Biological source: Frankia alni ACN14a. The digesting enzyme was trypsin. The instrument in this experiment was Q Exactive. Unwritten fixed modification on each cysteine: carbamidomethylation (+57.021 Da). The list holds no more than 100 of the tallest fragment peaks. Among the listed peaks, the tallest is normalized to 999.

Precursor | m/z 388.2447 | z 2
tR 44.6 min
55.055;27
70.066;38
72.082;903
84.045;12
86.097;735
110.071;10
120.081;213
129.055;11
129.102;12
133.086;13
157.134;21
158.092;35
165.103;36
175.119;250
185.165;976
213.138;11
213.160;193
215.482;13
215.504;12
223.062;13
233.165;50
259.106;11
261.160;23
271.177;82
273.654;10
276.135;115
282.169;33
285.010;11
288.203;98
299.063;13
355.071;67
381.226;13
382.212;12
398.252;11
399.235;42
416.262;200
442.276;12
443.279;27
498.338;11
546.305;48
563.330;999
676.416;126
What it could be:
- VIFIAGR | 35%
- VIIFAGR | 30%
The peaks leave doubt about the order of one residue pair.
Fragment ions (first sequence): 563.330: y5, 185.165: a2, 72.082: imm. V, 86.097: imm. L/I, 175.119: y1, 120.081: imm. F, 416.262: y4, 213.160: b2, 676.416: y6, 233.165: internal IF-CO, 546.305: y5-NH3, 399.235: y4-NH3, 158.092: y1-NH3, 282.169: y5++, 261.160: internal IF, 398.252: y4-H2O, 273.654: y5-NH3++